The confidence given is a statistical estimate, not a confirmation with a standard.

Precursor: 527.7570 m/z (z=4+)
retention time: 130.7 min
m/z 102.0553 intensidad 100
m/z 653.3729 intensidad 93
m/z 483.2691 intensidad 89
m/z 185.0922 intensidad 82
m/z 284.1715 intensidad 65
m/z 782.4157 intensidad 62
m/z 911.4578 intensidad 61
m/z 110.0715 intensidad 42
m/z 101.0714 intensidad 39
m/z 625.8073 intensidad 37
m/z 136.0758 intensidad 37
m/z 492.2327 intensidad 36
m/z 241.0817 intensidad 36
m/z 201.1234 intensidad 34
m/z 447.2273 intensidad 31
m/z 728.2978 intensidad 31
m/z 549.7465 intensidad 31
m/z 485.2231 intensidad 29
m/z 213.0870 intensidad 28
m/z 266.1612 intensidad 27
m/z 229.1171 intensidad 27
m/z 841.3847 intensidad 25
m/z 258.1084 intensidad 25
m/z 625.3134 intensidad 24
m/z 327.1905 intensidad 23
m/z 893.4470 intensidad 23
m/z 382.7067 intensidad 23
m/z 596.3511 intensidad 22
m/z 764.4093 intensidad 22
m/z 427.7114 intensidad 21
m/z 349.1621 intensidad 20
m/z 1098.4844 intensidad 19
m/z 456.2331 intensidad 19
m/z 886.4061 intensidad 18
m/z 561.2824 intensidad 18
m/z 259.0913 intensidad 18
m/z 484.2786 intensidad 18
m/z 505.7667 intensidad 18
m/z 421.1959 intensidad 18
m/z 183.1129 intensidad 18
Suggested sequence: DPGGHYTLQEVEEGLAQHK
Match probability: 99%
Elemental formula: C91H138N26O32; Calculated mass: 2106.9970 Da; Matched intensity: 92%; Bond coverage: 11 of 18; Protein: Alanine--glyoxylate aminotransferase (AGXT, P21549); Protein positions: 129-147; Protein's organism: Homo sapiens
What each peak is: [(101.0714, "Q immonium"), (102.0553, "E immonium"), (110.0715, "H immonium"), (136.0758, "Y immonium"), (185.0922, "a2"), (201.1234, "internal EV-CO"), (213.0870, "b2"), (229.1171, "internal EV"), (241.0817, "internal EE-H2O"), (258.1084, "internal QE"), (259.0913, "internal EE"), (266.1612, "y2-H2O"), (284.1715, "y2"), (327.1905, "y6++"), (349.1621, "internal PGGH"), (382.7067, "y7-H2O++"), (421.1959, "b8++"), (447.2273, "y8-H2O++"), (456.2331, "y8++"), (483.2691, "y4"), (485.2231, "b9++"), (505.7667, "y9++"), (549.7465, "b10++"), (561.2824, "y10-H2O++"), (596.3511, "y5"), (625.3134, "y11-H2O++"), (625.8073, "y11-NH3++"), (653.3729, "y6"), (728.2978, "b7"), (764.4093, "y7-H2O"), (782.4157, "y7"), (841.3847, "b8"), (893.4470, "y8-H2O"), (911.4578, "y8"), (1098.4844, "b10")]

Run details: This one is from Homo sapiens. Recorded for this sample: method: Q Exactive, LC-MS/MS. The sample was digested using trypsin. Dissociation method: HCD.